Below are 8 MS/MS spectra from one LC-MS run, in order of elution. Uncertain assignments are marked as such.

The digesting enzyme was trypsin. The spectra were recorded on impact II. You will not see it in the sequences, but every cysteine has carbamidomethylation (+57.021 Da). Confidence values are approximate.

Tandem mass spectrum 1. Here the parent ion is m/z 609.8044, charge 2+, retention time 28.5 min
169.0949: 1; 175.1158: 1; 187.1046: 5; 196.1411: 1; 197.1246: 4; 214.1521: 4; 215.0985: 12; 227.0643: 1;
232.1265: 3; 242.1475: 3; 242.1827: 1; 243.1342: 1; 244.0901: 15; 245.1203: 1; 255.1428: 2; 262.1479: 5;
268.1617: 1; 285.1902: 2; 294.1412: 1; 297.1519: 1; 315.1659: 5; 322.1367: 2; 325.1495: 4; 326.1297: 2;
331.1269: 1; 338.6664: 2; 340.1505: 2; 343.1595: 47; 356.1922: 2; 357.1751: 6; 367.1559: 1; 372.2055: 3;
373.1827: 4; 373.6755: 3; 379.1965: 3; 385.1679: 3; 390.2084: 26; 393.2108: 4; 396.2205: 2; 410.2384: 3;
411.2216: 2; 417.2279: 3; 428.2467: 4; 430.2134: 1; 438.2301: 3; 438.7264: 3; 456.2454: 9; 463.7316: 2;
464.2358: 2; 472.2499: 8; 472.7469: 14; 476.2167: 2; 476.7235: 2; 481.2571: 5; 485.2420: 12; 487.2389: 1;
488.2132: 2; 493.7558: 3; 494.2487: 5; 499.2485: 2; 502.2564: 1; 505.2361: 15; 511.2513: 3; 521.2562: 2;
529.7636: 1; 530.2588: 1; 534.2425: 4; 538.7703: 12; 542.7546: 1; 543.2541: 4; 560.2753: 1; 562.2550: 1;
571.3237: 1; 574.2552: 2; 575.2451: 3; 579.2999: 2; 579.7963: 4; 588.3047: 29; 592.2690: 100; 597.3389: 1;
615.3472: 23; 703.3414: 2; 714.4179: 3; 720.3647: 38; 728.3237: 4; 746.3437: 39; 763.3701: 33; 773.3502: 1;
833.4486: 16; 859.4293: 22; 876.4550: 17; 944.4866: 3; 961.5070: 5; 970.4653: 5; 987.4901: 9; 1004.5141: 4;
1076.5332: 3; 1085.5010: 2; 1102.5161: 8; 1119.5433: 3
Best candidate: unidentified

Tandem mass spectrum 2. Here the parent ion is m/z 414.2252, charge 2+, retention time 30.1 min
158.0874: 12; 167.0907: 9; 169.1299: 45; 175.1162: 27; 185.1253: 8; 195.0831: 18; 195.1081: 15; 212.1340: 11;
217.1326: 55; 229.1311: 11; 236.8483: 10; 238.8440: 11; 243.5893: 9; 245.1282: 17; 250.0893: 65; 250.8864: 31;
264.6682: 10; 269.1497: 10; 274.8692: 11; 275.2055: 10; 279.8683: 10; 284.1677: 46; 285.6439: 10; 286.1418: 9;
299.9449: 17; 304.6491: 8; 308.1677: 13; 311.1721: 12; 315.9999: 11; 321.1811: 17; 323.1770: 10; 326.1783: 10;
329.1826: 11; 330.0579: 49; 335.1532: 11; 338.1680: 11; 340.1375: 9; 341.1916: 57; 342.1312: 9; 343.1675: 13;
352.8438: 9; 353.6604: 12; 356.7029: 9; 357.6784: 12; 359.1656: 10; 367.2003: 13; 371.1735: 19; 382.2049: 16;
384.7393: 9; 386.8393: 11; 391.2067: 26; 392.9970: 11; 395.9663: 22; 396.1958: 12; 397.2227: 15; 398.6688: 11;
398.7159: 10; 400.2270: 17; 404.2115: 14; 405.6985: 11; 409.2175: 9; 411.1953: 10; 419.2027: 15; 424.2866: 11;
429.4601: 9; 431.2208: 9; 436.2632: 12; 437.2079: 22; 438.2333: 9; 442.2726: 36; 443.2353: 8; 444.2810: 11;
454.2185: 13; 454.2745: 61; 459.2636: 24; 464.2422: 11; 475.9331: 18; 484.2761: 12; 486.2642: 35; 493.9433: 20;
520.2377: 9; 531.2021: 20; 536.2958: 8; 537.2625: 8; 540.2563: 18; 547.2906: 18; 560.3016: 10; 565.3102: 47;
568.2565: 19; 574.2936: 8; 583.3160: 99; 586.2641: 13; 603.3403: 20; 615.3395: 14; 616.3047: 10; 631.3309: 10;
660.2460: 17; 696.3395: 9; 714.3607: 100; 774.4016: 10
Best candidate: LMELGHK - 0.75 or other - 0.25
Explained peaks:
- 284.1677: y2
- 341.1916: y3
- 454.2745: y4
- 583.3160: y5
- 714.3607: y6
- 357.6784: y6++
- 245.1282: b2
- 436.2632: y4-H2O
- 565.3102: y5-H2O
- 696.3395: y6-H2O
- 217.1326: a2
- 308.1677: LGH internal
- 437.2079: ELGH internal

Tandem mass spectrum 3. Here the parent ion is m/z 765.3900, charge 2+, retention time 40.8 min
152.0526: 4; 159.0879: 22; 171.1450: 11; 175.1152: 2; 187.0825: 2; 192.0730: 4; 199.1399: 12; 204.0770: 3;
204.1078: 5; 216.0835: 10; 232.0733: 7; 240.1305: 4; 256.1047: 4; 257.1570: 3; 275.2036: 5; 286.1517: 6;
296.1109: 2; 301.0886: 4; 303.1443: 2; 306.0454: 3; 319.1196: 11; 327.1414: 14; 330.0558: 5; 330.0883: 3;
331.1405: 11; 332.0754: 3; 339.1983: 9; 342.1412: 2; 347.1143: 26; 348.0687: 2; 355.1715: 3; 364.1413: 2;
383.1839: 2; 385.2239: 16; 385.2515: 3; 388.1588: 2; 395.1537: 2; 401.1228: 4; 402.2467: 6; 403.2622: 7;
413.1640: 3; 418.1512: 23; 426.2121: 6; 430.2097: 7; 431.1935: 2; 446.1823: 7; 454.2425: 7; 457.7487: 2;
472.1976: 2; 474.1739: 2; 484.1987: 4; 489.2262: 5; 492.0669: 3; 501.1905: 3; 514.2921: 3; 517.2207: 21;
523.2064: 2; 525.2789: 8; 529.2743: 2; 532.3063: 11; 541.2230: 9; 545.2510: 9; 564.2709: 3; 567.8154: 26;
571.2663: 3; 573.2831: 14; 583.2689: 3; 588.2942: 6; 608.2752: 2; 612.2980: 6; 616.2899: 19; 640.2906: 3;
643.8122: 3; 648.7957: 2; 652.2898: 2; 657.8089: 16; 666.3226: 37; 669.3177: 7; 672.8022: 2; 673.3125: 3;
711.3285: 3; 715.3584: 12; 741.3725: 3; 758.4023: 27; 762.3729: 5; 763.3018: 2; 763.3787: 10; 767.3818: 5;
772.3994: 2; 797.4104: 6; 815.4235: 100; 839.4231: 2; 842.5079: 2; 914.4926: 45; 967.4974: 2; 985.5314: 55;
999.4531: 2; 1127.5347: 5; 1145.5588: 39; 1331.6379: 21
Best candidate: VVWCAVGPEEQKK - 0.99
PTMs: only the fixed ones; Theoretical neutral mass: 1528.7708 Da; Intensity explained: 65%; Bond coverage: 9 of 12
Explained peaks:
- 275.2036: y2
- 403.2622: y3
- 532.3063: y4
- 758.4023: y6
- 815.4235: y7
- 914.4926: y8
- 457.7487: y8++
- 985.5314: y9
- 1145.5588: y10
- 573.2831: y10++
- 1331.6379: y11
- 666.3226: y11++
- 385.2239: b3
- 545.2510: b4
- 616.2899: b5
- 715.3584: b6
- 514.2921: y4-H2O
- 741.3725: y6-NH3
- 797.4104: y7-H2O
- 657.8089: y11-NH3++
- 588.2942: a5
- 232.0733: CA internal
- 286.1517: VW internal
- 319.1196: WC-CO internal
- 331.1405: CAV internal
- 347.1143: WC internal
- 413.1640: GPEE internal
- 418.1512: WCA internal
- 446.1823: VWC internal
- 484.1987: PEEQ internal
- 517.2207: VWCA internal
- 612.2980: PEEQK internal

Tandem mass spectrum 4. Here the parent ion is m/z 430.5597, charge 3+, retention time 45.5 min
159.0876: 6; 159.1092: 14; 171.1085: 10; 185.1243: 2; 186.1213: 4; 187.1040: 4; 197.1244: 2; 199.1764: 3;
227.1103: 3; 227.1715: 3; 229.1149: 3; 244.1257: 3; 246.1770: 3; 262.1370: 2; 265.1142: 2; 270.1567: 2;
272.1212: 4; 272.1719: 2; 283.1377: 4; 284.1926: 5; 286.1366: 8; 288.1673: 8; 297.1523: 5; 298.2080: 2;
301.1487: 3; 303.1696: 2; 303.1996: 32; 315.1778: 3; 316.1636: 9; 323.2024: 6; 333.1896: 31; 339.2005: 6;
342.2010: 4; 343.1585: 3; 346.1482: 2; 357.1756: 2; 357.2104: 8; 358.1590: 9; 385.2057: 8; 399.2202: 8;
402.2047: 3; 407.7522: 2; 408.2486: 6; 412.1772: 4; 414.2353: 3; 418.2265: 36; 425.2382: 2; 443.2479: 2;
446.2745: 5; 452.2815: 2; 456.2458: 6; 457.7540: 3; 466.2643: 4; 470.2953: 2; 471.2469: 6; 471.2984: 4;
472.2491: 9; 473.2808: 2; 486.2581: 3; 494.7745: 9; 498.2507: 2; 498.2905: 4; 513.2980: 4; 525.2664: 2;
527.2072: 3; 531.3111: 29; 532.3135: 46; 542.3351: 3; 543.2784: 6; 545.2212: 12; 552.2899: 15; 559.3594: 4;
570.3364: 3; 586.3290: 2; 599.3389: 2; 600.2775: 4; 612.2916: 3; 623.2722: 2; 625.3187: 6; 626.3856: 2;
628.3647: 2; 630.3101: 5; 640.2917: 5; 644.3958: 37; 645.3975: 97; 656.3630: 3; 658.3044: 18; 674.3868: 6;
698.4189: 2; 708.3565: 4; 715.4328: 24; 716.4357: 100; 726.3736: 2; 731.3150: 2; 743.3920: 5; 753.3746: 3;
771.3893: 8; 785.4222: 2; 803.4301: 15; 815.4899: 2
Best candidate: SVDGKEDLIWK - 0.90
PTMs: none; Theoretical neutral mass: 1288.6663 Da; Intensity explained: 15%; Bond coverage: 8 of 10
Explained peaks:
- 333.1896: y2
- 446.2745: y3
- 559.3594: y4
- 674.3868: y5
- 803.4301: y6
- 466.2643: y7++
- 494.7745: y8++
- 552.2899: y9++
- 187.1040: b2
- 244.1257: b5++
- 731.3150: b7
- 315.1778: y2-H2O
- 316.1636: y2-NH3
- 542.3351: y4-NH3
- 785.4222: y6-H2O
- 457.7540: y7-NH3++
- 486.2581: y8-NH3++
- 543.2784: y9-H2O++

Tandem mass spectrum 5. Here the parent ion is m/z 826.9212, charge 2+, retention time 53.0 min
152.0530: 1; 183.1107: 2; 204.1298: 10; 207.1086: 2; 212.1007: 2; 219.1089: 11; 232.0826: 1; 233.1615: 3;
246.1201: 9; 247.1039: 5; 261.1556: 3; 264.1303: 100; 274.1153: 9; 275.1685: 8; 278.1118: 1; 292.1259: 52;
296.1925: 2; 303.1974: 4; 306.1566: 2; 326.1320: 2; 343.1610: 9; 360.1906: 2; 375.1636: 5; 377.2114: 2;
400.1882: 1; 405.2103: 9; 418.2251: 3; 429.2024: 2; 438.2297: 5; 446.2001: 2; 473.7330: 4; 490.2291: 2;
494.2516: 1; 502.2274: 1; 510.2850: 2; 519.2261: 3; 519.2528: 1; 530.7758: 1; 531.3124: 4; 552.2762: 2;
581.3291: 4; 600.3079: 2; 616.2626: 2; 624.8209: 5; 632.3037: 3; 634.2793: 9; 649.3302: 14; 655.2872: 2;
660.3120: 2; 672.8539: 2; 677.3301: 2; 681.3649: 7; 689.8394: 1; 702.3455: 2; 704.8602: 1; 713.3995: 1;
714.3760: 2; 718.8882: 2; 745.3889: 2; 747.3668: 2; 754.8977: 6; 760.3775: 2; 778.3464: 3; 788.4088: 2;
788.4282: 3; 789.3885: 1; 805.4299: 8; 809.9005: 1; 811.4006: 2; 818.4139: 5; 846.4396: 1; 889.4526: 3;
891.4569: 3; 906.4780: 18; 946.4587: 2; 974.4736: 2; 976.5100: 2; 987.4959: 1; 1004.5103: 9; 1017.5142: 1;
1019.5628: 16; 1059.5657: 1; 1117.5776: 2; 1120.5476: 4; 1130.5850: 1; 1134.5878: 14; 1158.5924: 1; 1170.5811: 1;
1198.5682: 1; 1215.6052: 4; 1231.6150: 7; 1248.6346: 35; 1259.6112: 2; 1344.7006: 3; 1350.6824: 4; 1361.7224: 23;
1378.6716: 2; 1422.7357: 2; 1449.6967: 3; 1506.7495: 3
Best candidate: FKNEDLTDELSLTK - 0.85 or FKENDLTDELSLTK - 0.05
PTMs: none; Theoretical neutral mass: 1651.8305 Da; Intensity explained: 14%; Bond coverage: 4 of 13
Explained peaks, assuming the first:
- 805.4299: y7
- 906.4780: y8
- 1019.5628: y9
- 510.2850: y9++
- 1134.5878: y10
- 519.2528: b4
- 634.2793: b5
- 747.3668: b6
- 788.4088: y7-NH3
- 889.4526: y8-NH3
- 502.2274: b4-NH3
- 818.4139: prec-NH3++

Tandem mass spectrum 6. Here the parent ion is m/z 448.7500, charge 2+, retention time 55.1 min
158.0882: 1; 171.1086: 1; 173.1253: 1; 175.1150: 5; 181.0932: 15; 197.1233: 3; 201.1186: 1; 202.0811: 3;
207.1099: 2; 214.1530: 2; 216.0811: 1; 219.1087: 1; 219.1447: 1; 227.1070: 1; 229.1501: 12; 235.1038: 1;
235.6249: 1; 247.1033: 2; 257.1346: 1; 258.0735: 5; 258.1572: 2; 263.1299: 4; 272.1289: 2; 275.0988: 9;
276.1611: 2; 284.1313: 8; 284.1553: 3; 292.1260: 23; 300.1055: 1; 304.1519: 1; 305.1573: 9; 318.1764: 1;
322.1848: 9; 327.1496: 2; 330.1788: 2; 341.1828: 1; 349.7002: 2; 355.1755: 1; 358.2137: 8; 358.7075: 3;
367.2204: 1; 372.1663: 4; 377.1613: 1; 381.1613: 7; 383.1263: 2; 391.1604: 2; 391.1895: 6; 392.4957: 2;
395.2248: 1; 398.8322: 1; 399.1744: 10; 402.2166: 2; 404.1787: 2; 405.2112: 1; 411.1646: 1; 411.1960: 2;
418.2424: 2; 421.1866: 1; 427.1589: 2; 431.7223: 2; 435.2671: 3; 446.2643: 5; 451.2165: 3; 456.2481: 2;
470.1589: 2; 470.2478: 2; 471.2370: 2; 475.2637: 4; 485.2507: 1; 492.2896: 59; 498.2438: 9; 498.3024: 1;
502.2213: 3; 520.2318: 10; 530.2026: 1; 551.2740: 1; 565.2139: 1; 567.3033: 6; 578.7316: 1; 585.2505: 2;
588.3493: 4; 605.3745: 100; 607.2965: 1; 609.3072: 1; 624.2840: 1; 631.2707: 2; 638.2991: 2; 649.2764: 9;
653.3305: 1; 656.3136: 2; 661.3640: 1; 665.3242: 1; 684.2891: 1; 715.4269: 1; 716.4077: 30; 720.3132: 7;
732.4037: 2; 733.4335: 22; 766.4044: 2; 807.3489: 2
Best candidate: not identified

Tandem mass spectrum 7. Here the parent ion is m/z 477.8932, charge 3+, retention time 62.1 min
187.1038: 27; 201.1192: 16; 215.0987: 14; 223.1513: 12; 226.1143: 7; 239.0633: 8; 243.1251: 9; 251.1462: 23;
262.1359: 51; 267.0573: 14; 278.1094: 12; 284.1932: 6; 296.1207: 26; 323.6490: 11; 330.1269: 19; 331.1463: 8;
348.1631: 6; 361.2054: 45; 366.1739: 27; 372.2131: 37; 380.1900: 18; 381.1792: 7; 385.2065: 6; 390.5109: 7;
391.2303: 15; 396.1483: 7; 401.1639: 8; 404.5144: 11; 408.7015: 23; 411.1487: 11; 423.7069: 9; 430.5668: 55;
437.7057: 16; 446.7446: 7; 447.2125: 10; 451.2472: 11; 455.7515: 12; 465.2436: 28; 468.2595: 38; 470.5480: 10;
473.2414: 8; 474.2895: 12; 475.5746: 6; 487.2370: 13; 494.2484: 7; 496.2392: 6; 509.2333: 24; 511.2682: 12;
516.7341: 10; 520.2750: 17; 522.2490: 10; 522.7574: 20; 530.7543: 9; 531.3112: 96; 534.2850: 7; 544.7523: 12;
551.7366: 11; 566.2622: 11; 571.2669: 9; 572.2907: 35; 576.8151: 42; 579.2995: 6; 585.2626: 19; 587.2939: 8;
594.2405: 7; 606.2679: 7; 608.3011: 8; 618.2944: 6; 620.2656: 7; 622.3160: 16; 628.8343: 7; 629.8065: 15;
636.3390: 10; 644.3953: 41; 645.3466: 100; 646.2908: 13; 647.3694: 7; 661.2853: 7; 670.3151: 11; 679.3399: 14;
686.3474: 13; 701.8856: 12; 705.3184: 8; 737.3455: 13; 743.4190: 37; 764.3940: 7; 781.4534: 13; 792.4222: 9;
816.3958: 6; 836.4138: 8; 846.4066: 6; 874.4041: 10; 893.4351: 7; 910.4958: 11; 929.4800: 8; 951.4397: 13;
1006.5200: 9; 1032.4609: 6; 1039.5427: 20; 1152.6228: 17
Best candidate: [+42.0106]-MDVFM[+15.9949]KGLSM[+15.9949]AK - 0.35 or other - 0.65
Explained peaks:
- 622.3160: y6
- 522.7574: y9++
- 572.2907: y10++
- 629.8065: y11++
- 348.1631: y3-NH3

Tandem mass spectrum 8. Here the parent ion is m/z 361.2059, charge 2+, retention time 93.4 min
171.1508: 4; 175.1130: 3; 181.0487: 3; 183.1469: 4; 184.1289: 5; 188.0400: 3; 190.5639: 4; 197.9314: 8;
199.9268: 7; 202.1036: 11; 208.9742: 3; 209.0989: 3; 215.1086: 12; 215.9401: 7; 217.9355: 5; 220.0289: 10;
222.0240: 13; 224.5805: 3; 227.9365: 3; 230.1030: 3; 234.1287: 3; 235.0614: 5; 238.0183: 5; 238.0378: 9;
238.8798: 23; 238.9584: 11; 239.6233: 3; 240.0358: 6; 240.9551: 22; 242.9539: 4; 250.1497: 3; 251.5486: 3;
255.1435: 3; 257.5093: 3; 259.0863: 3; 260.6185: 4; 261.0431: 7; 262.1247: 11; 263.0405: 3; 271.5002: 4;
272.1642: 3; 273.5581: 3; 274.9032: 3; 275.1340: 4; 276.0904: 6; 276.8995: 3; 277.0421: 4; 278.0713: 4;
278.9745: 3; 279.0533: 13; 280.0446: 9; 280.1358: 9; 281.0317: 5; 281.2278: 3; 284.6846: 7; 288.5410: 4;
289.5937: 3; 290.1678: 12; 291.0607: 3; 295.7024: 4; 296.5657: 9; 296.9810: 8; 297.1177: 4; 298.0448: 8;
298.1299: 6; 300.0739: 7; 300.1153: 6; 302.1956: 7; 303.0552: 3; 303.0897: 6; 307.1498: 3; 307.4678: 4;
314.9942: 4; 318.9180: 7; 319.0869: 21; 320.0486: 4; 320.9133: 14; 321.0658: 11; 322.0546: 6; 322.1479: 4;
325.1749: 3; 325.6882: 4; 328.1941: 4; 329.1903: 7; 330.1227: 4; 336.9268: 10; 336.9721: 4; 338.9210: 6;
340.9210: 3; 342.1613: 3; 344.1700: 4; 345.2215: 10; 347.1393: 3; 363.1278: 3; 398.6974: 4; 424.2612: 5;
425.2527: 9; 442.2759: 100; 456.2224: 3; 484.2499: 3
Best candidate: unknown